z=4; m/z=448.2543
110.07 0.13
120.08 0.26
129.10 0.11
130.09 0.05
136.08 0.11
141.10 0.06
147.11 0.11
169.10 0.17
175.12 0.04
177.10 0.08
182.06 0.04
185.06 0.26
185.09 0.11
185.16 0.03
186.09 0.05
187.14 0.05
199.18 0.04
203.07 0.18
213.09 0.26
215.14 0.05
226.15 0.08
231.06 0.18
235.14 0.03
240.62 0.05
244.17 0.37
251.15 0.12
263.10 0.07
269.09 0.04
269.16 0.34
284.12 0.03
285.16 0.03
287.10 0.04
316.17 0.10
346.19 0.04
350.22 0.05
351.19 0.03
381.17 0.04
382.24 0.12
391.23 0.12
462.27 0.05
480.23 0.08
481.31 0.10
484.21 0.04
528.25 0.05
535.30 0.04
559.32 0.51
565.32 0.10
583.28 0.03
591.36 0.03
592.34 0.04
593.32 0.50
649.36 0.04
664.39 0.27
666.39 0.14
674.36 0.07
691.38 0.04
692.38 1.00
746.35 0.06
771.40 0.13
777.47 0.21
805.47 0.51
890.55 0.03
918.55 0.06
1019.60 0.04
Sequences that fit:
1. RGHELVIITPDPAFPK | 0.99
Mods: none
Formula: C83H132N22O22
Explained intensity: 75%
Backbone bonds with an ion: 13 of 15
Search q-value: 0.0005
Order not fixed by the main ion series: R1-H3
Fragment assignments:
imm H: 110.07
imm F: 120.08
y1-H2O: 129.10
y1-NH3: 130.09
internal PA-CO: 141.10
y1: 147.11
internal PA: 169.10
internal PD-CO: 185.09
internal IT-CO: 187.14
internal PD: 213.09
internal IT: 215.14
y2-H2O: 226.15
b4^2: 240.62
y2: 244.17
b7^3: 269.16
internal DPA: 284.12
internal PAF: 316.17
b3: 351.19
internal PDPA: 381.17
y3: 391.23
y4: 462.27
b4: 480.23
internal PDPAF: 528.25
y5: 559.32
a5: 565.32
b5: 593.32
a6: 664.39
y6: 674.36
b13-H2O^2: 691.38
b6: 692.38
y7: 771.40
a7: 777.47
b7: 805.47
a8: 890.55
b8: 918.55
b9: 1019.60

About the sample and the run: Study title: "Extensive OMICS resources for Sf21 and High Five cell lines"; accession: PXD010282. The study's record names Spodoptera frugiperda and Trichoplusia ni. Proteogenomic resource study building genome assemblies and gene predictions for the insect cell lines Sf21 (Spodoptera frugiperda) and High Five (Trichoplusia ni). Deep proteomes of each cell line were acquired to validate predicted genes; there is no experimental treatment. Sample conditions: strain: Sf21; material: cells; extract: tryptic peptides, high pH reversed-phase prefractionated; method: MaxQuant Andromeda peak list, HCD FTMS. Peptides were produced with trypsin as the protease. Where isotope peaks gave a fragment's charge, it was converted to its singly charged m/z.